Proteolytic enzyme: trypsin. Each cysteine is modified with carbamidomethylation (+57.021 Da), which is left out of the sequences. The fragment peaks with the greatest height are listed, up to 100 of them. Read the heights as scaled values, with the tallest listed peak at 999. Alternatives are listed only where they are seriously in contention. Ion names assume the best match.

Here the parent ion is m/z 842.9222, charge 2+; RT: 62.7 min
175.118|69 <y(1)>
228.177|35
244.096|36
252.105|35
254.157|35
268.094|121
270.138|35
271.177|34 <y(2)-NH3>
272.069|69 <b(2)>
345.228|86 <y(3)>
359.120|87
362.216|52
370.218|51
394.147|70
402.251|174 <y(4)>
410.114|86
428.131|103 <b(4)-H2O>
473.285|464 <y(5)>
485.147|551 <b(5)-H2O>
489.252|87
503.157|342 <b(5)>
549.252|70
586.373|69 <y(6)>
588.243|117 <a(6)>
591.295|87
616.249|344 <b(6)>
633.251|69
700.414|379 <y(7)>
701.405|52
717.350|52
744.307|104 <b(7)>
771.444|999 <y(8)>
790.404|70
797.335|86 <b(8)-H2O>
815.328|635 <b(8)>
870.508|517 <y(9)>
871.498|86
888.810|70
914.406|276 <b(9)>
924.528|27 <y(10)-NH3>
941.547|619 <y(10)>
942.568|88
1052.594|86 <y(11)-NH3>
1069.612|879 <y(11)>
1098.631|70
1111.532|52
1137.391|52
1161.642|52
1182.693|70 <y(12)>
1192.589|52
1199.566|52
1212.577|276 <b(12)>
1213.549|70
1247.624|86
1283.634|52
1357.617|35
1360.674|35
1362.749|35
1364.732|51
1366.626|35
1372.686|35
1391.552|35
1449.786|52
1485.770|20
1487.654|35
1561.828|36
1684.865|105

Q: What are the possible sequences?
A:
1) (-17.03)-QCSSGLQAVANIAGGIR: 0.99